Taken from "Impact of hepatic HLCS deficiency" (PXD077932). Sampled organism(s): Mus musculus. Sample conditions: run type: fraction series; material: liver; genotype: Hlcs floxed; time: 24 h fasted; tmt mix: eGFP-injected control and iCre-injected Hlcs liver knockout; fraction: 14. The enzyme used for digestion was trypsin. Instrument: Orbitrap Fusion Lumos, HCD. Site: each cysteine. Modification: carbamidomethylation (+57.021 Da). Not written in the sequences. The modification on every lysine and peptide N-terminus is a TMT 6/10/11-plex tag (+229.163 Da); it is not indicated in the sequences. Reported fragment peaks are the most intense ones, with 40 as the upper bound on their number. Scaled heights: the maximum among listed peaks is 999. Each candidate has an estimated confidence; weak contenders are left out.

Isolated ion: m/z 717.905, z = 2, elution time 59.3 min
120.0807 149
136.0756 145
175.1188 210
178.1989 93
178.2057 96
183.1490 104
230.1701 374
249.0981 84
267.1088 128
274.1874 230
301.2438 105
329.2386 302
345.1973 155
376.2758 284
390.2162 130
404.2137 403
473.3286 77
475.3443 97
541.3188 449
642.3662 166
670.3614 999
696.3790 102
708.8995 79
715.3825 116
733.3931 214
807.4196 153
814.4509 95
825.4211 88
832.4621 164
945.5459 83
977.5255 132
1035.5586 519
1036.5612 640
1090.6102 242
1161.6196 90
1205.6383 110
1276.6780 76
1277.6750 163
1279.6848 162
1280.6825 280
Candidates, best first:
  DLSTSVLSEVR (prob. 99%)
Monoisotopic mass: 1433.7929 Da
Backbone bonds with an ion: 7 of 10
Measured neutral mass: 1433.795 Da
What each peak is:
* 230.17 = intact tag
* 1090.61 = y10+
* 274.19 = y2+
* 733.39 = b5+
* 175.12 = y1+
* 832.46 = b6+
* 345.20 = b1+
* 977.53 = y9+
* 715.38 = b5-H2O+
* 814.45 = b6-H2O+
* 1161.62 = b9+
* 945.55 = b7+
* 708.90 = parent-H2O++